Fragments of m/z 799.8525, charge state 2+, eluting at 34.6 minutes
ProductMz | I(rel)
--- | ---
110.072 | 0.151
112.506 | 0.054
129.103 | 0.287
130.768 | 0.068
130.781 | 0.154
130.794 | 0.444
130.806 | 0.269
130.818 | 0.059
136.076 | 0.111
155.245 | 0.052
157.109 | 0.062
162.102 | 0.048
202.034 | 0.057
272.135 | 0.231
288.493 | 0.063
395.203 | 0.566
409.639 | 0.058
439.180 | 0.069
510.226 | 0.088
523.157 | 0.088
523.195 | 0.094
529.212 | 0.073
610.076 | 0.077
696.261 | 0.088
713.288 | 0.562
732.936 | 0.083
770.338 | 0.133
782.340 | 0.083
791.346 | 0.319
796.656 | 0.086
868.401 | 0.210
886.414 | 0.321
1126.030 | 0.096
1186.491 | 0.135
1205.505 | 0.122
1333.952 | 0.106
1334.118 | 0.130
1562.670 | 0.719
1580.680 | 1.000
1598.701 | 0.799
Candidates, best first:
1. RDYYDRGYDRGY [90%]
PTMs: none | Calculated mass: 1597.6910 Da | Precursor error: -0.3 ppm | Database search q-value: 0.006 | From protein: Transformer-2 protein homolog beta (TRA2B, P62995) | Residues: 219-230 | Neutral mass: 1597.690 Da
Labelled peaks: 395.203 is y3; 510.226 is y4; 886.414 is y7; 272.135 is b2; 713.288 is b5; 868.401 is y7-H2O; 696.261 is b5-NH3; 1186.491 is b9-H2O; 791.346 is precursor-NH3^2+; 1598.701 is precursor; 136.076 is Y immonium

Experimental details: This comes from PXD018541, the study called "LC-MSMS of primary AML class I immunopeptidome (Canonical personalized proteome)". The sample under study is from Homo sapiens. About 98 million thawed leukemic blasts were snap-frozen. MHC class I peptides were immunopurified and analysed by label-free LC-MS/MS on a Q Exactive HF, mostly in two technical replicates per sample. Sample details: material: leukemic blasts; clinical group: acute myeloid leukemia; extract: MHC class I peptides. Data were acquired on peptides that had not been treated with a protease. MS used: Q Exactive HF.